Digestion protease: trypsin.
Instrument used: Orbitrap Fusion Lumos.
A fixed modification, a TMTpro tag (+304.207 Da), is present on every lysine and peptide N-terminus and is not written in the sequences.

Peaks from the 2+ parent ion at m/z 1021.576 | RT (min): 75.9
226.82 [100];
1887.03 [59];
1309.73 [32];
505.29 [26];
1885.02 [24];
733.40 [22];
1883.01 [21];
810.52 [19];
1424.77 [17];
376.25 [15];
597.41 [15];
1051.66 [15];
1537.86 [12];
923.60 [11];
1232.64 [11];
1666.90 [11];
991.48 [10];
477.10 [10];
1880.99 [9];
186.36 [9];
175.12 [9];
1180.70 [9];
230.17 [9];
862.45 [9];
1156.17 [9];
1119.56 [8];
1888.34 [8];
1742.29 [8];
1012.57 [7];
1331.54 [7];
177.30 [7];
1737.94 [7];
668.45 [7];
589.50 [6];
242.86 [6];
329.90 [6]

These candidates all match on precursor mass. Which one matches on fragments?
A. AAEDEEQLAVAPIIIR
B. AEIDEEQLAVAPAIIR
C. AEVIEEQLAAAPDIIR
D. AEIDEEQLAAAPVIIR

Candidate D: AEIDEEQLAAAPVIIR. Tally of matched b and y ions: 3 for A, 16 for B, 5 for C and 18 for D.

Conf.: 99%
What each peak is:
| m/z | ion |
|---|---|
| 175.12 | y1+ |
| 597.41 | y5+ |
| 668.45 | y6+ |
| 810.52 | y8+ |
| 923.60 | y9+ |
| 1051.66 | y10+ |
| 1180.70 | y11+ |
| 1309.73 | y12+ |
| 1424.77 | y13+ |
| 1537.86 | y14+ |
| 1666.90 | y15+ |
| 376.25 | b1+ |
| 505.29 | b2+ |
| 733.40 | b4+ |
| 862.45 | b5+ |
| 991.48 | b6+ |
| 1119.56 | b7+ |
| 1232.64 | b8+ |
| 1737.94 | b14-NH3+ |
| 1012.57 | precursor-H2O++ |